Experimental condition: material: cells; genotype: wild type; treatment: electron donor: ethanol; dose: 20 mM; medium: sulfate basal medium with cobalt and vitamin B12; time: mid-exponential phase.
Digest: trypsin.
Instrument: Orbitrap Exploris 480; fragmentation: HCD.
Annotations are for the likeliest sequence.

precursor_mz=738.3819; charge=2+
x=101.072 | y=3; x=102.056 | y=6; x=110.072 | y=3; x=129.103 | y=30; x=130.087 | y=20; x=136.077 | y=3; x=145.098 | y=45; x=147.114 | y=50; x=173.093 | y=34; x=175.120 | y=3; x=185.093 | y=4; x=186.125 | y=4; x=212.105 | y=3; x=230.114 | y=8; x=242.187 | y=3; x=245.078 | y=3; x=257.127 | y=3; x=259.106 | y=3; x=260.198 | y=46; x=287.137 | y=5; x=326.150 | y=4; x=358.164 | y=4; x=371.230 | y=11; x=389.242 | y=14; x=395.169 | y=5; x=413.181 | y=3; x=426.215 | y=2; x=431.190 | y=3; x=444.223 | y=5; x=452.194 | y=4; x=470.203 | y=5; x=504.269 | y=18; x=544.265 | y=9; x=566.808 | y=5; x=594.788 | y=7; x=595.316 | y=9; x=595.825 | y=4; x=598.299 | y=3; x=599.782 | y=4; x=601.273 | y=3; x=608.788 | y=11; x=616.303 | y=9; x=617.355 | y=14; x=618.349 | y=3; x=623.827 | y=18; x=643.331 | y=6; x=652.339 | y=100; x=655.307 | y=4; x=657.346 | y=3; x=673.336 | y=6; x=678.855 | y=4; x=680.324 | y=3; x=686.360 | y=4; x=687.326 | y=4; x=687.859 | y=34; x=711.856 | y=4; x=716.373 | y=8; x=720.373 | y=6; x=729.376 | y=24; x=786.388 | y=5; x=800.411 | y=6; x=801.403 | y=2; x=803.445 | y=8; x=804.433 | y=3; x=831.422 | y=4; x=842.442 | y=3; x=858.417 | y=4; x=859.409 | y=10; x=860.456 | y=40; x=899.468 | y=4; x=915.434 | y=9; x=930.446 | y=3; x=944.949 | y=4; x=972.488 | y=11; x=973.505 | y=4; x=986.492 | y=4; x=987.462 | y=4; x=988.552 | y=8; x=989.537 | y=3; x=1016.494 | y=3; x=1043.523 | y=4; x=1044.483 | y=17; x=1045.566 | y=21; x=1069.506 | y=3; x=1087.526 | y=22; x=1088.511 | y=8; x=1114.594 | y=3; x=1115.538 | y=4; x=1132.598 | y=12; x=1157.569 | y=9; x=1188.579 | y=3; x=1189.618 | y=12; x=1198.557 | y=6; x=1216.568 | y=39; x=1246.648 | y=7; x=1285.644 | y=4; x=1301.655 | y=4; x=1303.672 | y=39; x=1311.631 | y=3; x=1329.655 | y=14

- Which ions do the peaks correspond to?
  652.339 is y13^2; 147.114 is y1; 260.198 is y2; 145.098 is a2; 860.456 is y7; 1216.568 is b13; 1303.672 is y13; 687.859 is y14^2; 173.093 is b2; 129.103 is y1-H2O; 729.376 is parent-H2O^2; 1087.526 is b12; 1045.566 is y9; 130.087 is y1-NH3; 623.827 is y12^2; 504.269 is y4; 1329.655 is b14; 389.242 is y3; 617.355 is y5; 1189.618 is y11; 1132.598 is y10; 972.488 is b11; 608.788 is b13^2; 371.230 is y3-H2O; 859.409 is b10; 544.265 is b12^2; 616.303 is b8; 595.316 is y11^2; 230.114 is b3; 803.445 is y6; 988.552 is y8; 1246.648 is y12; 673.336 is b9; 643.331 is y13-H2O^2; 1198.557 is b13-H2O; 102.056 is imm E; 470.203 is b7-H2O; 287.137 is b4; 566.808 is y10^2; 1301.655 is a14; 186.125 is int. GK; 599.782 is b13-H2O^2; 326.150 is b5-H2O; 678.855 is y14-H2O^2; 358.164 is int. LDE; 842.442 is y7-H2O; 413.181 is b6-H2O; 1188.579 is a13; 245.078 is int. DE; 1311.631 is b14-H2O; 242.187 is y2-H2O; 431.190 is b6; 259.106 is int. GGGS; 212.105 is b3-H2O; 598.299 is b8-H2O; 1114.594 is y10-H2O; 1069.506 is b12-H2O

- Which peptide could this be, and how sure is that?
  {"TAGGGSGKGWLDEIK": 0.99}

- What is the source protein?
  YfdX protein (C3Y92_06060, A0A4P6HNT1, Solidesulfovibrio carbinolicus), residues 274 to 288.

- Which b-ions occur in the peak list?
  b2, b3, b4, b6, b8, b9, b10, b11, b12, b13 and b14.

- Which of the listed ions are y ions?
  y1, y2, y3, y4, y5, y6, y7, y8, y9, y10, y11, y12, y13 and y14.

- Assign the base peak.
  The peak at m/z 652.339 is the ion y13^2, which here means the last 13 residues (GGGSGKGWLDEIK), charge 2+.